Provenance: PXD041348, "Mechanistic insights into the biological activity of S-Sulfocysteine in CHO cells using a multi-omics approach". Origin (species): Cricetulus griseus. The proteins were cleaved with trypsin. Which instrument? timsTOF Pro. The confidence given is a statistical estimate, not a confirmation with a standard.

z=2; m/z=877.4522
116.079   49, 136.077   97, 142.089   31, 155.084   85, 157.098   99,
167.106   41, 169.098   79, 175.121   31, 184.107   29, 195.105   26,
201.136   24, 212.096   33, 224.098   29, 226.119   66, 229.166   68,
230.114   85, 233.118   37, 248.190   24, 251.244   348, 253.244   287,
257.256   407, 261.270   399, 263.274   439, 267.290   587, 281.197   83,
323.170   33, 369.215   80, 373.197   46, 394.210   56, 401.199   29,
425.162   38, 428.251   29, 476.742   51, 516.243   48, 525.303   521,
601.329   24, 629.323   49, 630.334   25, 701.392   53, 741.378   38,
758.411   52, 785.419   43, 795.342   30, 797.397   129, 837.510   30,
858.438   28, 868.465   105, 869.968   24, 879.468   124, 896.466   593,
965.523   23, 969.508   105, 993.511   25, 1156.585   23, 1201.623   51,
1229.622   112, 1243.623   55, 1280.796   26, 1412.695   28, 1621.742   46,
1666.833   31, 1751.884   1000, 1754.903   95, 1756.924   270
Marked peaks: no assignments
Peptide: no reliable match